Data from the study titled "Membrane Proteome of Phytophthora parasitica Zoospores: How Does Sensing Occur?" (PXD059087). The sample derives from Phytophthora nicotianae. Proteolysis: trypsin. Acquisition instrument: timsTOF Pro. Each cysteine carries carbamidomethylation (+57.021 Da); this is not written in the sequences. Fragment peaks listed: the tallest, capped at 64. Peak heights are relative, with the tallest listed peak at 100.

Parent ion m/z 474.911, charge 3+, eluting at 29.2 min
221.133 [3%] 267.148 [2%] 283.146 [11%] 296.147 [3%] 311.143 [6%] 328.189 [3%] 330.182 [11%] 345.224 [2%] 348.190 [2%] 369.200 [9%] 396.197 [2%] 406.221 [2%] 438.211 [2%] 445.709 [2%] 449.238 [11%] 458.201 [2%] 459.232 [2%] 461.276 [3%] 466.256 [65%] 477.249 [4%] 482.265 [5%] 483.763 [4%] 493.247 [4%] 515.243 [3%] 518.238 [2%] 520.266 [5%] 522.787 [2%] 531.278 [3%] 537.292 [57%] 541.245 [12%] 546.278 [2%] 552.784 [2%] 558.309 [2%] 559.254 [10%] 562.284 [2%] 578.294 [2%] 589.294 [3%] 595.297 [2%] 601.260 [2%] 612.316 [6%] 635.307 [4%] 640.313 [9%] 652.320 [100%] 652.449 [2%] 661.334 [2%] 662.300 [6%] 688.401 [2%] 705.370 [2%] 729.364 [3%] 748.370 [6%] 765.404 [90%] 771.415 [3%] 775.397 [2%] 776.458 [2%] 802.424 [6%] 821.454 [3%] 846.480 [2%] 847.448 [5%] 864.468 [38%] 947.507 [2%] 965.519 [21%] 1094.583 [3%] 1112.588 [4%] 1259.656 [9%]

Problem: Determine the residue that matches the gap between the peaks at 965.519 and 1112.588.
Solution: Measured gap 147.069 versus residue mass 147.068: a match to phenylalanine (F).

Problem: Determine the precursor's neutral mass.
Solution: Mass (neutral) 1421.711 Da, computed as (m/z − 1.00728) × 3.

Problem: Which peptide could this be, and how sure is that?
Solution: YFFTVIDAPGHR
Confidence: almost certain
Other possibilities: n/a

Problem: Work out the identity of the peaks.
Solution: 283.146: a2, 311.143: b2, 328.189: int(VID), 330.182: int(FTV-H2O), 348.190: int(FTV), 369.200: y3, 458.201: b3, 461.276: int(FTVI), 466.256: y4, 520.266: y5-NH3, 537.292: y5, 541.245: b4-H2O, 559.254: b4, 640.313: b5-H2O, 652.320: y6, 748.370: y7-NH3, 765.404: y7, 771.415: b6, 847.448: y8-NH3, 864.468: y8, 947.507: y9-H2O, 965.519: y9, 1094.583: y10-H2O, 1112.588: y10, 1259.656: y11